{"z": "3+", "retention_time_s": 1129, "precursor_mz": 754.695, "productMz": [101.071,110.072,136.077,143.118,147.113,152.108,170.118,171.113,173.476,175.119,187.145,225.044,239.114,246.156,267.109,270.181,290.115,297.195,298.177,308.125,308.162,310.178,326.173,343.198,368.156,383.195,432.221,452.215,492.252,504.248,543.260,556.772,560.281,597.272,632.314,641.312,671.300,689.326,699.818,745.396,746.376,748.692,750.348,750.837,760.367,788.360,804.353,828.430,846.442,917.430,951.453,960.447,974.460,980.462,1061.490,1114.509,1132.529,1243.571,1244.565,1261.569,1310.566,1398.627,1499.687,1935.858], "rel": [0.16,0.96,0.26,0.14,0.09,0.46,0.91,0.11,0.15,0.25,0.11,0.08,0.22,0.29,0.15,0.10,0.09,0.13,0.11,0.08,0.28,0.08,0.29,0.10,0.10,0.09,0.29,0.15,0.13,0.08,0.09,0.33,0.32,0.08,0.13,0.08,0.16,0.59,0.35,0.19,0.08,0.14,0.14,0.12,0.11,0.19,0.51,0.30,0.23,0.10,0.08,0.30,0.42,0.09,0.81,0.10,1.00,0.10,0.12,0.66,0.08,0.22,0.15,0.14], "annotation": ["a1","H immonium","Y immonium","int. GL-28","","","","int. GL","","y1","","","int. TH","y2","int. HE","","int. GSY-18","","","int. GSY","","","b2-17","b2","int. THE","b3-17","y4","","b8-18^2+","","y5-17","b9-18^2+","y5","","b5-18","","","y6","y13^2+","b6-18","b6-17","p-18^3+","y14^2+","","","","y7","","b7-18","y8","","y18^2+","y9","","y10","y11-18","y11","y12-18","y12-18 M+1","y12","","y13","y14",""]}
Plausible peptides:
1) QK[hydroxyisobutyryl]GSYLTHEASGLDEQGEAR, 0.90
Modifications: hydroxyisobutyrylation on K2 | Chemical formula: C94H148N28O37 | Matched intensity: 72% | Backbone bonds with an ion: 14 of 19 | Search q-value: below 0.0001 | Order taken from the database: Q1-K2, G3-L6, G17-E18

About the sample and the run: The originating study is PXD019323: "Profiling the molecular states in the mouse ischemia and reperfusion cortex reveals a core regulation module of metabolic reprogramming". Origin (species): Mus musculus. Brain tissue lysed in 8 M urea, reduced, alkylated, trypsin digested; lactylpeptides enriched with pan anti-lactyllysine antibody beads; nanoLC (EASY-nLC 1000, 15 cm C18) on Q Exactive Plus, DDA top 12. Proteins were cut into peptides with trypsin. For these measurements the instrument was Q Exactive Plus and fragmentation was done by HCD.